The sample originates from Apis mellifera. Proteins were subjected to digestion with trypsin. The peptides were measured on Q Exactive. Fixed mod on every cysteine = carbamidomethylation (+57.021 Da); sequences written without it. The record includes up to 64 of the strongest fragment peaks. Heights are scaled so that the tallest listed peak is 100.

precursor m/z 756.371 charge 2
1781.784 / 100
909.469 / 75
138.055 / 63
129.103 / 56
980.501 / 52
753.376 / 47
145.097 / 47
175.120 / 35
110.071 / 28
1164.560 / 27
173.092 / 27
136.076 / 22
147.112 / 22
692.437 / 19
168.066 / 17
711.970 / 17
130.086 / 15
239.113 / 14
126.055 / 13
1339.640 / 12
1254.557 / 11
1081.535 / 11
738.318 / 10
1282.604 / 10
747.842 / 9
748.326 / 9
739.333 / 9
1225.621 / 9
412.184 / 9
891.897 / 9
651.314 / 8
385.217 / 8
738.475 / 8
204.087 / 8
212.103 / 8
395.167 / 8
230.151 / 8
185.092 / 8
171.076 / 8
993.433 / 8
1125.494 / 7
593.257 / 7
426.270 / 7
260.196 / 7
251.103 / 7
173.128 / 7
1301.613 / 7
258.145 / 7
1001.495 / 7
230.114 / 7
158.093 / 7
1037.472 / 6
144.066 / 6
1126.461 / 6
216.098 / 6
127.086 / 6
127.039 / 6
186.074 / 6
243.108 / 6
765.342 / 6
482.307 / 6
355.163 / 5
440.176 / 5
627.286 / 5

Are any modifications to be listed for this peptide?
No modification to report.

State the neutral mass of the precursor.
Result 1510.727 Da; calc: (m/z − 1.00728) × 2.

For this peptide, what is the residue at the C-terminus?
K (lysine).

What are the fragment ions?
129.103 [y1-18]; 130.086 [y1-17]; 136.076 [imm Y]; 145.097 [a2]; 147.112 [y1]; 173.092 [b2]; 212.103 [b3-18]; 230.114 [b3]; 243.108 [int. AGGG]; 260.196 [y2]; 753.376 [y6]; 909.469 [y8]; 980.501 [y9]; 1081.535 [y10]; 1225.621 [y12]; 1282.604 [y13]; 1339.640 [y14]

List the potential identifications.
- TAGGGSTAGVSNYEIK: 99%